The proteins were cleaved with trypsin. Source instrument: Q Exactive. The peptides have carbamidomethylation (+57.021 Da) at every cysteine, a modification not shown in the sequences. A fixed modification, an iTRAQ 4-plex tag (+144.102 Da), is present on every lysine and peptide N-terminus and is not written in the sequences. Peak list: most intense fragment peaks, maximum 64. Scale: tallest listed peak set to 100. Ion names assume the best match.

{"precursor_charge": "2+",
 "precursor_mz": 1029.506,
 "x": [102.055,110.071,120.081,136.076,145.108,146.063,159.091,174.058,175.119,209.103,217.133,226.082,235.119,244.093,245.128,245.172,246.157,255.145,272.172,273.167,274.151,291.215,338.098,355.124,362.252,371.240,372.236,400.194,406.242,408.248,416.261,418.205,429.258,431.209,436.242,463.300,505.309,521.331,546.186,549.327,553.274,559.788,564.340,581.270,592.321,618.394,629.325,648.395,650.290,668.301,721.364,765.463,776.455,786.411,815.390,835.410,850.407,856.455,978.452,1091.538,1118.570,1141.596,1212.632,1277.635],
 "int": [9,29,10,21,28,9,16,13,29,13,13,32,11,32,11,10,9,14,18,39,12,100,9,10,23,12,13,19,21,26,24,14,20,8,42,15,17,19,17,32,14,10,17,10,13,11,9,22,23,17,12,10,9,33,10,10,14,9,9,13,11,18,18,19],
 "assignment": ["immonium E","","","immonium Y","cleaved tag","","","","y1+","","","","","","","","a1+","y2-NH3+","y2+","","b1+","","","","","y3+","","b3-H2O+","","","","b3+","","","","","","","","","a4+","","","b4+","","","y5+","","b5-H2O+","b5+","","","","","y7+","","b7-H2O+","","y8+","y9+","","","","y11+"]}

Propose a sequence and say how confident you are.
EGSYSISVLYGEEEVPR (99%)

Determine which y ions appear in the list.
y1, y2, y3, y5, y7, y8, y9 and y11.